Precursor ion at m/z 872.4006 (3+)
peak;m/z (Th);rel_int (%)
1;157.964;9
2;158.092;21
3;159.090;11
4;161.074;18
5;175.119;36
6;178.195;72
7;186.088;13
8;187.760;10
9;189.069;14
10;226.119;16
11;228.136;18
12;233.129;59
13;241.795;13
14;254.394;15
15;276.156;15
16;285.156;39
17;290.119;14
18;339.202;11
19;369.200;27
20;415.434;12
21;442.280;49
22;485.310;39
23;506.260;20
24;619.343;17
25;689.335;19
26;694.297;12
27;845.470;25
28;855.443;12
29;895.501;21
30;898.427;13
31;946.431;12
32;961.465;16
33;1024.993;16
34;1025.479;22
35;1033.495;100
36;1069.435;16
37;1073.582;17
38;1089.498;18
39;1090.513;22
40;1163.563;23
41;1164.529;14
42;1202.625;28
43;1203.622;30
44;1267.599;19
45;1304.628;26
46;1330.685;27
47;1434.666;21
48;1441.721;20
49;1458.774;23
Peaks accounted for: y17++ at 1033.495, y1 at 175.119, y3 at 369.200, y10 at 1304.628, y19++ at 1163.563, y7 at 895.501, y1-NH3 at 158.092, y4 at 506.260, a2 at 161.074, y5 at 619.343, y17-NH3++ at 1024.993, b3 at 290.119, b2 at 189.069, b11-H2O at 1164.529
Peptide: GMTPYPGVQNHEMYDYLLHGHR
Match confidence: fairly high
Monoisotopic mass: 2614.1845 Da | Share of listed intensity explained: 32% | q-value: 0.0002 | From protein: Tyrosine-protein kinase Mer (MERTK, Q12866) | Taxon: Homo sapiens | Measured neutral mass: 2614.180 Da | Order taken from the database: G1-M2, P4-Y5, P6-E12, M13-D15, Y16-L17, G20-H21
Apparently also in the isolation window: NAVQQEDLFQQPGLR/2 at m/z 871.94, with b2 at 186.088, b3 at 285.156, y4 at 442.280, y7 at 845.470, b8 at 898.427, y9 at 1073.582, y10 at 1202.625, y11 at 1330.685

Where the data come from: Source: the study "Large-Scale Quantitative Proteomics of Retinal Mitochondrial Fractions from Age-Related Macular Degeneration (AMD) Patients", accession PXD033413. Taxonomy: Homo sapiens. Sample details: material: retinal pigment epithelium, organelle-enriched fraction; clinical group: early AMD (Minnesota Grading System stage 2). Enzyme used for proteolysis: trypsin. The mass spectrometer was Orbitrap Fusion Lumos.